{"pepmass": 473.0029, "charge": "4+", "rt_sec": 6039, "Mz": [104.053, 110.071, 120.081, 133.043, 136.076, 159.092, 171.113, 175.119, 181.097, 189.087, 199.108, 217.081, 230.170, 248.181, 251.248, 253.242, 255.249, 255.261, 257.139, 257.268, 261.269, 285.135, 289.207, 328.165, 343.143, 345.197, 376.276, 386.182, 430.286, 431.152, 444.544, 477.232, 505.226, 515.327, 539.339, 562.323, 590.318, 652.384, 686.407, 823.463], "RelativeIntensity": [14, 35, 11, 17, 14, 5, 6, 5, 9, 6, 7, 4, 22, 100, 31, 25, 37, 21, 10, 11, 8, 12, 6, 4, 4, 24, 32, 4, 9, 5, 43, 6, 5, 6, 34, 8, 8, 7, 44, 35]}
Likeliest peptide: [TMT6plex]-ISC[Carbamidomethyl]MPTFHFYK[TMT6plex], very high
Formula: C83[13C]8H135N17[15N]2O20S2 | Matched intensity: 41% | Cleavages seen: 6 of 10 | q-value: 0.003
Peak annotations: imm(M) (104.053), imm(H) (110.071), imm(F) (120.081), imm(C(cam)) (133.043), imm(Y) (136.076), tag ion (230.170), y(1) (376.276), internal TFH (386.182), b(2) (430.286), y(2) (539.339), a(3) (562.323), b(3) (590.318), y(3) (686.407), y(4) (823.463)

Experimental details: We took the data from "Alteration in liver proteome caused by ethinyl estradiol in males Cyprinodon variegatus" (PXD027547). Biological source: Cyprinodon variegatus. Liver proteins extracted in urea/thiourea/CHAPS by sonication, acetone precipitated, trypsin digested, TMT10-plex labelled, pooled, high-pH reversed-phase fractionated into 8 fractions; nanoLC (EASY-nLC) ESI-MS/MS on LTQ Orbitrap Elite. Sample conditions: run type: fraction series; material: liver; sex: male; TMT mix: 5 ethinyl estradiol 100 ng/L pools and 5 solvent control (DMSO) pools; time: 7 days exposure. The digestion used trypsin. Tandem mass spectra were obtained on LTQ Orbitrap Elite.